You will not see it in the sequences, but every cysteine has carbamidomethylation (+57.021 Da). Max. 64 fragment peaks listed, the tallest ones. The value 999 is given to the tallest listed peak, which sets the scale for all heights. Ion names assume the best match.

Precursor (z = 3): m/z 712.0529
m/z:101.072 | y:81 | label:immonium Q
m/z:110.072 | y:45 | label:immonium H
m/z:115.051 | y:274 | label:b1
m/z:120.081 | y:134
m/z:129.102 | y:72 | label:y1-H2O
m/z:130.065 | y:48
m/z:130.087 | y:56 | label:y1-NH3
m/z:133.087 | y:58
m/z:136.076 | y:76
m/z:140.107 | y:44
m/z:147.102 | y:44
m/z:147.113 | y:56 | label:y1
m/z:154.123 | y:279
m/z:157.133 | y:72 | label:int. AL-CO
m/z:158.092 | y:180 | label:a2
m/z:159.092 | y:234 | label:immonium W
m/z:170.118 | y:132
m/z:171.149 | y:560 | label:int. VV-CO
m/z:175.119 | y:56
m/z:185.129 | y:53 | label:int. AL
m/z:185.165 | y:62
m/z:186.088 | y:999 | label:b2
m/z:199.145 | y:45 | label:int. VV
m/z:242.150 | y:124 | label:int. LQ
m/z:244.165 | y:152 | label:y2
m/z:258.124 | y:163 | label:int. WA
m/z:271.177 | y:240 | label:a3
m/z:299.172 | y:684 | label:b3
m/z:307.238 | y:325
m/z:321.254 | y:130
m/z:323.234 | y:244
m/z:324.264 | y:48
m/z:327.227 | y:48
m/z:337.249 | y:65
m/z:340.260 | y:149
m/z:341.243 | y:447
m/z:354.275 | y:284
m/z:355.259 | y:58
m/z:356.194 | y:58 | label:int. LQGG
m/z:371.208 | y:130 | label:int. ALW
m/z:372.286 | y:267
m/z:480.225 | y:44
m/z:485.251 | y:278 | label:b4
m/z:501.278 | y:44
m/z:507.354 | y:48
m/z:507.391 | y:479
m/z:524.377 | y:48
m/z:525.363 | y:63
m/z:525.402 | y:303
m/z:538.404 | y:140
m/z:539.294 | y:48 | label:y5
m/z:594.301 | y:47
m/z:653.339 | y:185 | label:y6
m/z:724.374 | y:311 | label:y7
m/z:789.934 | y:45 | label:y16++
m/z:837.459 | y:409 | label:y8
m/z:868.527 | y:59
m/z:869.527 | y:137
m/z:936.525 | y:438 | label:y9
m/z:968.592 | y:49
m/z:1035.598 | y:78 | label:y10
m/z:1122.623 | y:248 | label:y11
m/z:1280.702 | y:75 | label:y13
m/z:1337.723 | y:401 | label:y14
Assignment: [+43.0058]-AALWALQGGTSVVIANGTHPK
Probability correct: 0.85
Formula: C95H152N28O28
Monoisotopic mass: 2133.1331 Da
Mass error: +1.8 ppm
Intensity explained: 60%
Cleavages seen: 16 of 20
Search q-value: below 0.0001
From protein: Delta-1-pyrroline-5-carboxylate synthase (Aldh18a1, Q9Z110)
Residues: 314-334
Order not shown by the fragments: L6-Q7, G9-T10, G17-H19

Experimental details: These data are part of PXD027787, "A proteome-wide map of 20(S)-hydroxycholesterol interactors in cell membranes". The material is from Mus musculus. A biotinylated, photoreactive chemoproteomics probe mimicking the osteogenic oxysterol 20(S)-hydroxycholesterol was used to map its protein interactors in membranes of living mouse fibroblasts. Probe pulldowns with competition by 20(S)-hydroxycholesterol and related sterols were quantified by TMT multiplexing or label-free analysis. Experimental condition: strain: NIH3T3; material: cell lysate; extract: biotinylated 20(S)-hydroxycholesterol probe pulldown. enzyme=trypsin. Fragmentation was done with HCD.